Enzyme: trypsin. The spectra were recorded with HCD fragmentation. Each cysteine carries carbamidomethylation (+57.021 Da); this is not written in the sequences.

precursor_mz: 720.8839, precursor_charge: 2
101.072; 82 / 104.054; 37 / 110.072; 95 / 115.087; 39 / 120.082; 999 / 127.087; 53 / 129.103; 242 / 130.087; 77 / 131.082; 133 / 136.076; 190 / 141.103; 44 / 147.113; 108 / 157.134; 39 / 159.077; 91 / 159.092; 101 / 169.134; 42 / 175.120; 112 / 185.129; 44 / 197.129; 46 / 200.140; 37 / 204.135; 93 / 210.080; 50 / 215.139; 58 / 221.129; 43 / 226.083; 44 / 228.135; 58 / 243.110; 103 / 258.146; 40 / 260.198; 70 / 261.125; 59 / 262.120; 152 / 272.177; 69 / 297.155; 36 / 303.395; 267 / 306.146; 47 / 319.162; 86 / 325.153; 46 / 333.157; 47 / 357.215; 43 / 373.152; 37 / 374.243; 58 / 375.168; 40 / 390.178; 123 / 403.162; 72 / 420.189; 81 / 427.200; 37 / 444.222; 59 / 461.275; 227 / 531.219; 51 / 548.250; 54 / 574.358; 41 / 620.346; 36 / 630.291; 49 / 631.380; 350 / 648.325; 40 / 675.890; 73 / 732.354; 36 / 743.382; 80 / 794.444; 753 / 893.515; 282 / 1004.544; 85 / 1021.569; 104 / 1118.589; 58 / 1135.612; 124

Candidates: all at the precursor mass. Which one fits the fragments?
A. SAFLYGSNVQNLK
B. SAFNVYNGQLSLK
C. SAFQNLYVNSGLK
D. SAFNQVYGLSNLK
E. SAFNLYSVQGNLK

D. How many b and y ions match? 6 for A, 7 for B, 7 for C, 14 for D and 8 for E.

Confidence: 99%
Explained peaks: 147.113 -> y1 | 260.198 -> y2 | 374.243 -> y3 | 461.275 -> y4 | 574.358 -> y5 | 631.380 -> y6 | 794.444 -> y7 | 893.515 -> y8 | 1021.569 -> y9 | 1135.612 -> y10 | 159.077 -> b2 | 306.146 -> b3 | 420.189 -> b4 | 548.250 -> b5 | 129.103 -> y1-H2O | 130.087 -> y1-NH3 | 357.215 -> y3-NH3 | 1004.544 -> y9-NH3 | 1118.589 -> y10-NH3 | 403.162 -> b4-NH3 | 531.219 -> b5-NH3 | 630.291 -> b6-NH3 | 131.082 -> a2 | 200.140 -> QV-CO internal | 228.135 -> QV internal | 243.110 -> NQ internal | 258.146 -> GLS internal | 262.120 -> FN internal | 333.157 -> AFN internal | 390.178 -> FNQ internal | 101.072 -> Imm-Q | 120.082 -> Imm-F | 136.076 -> Imm-Y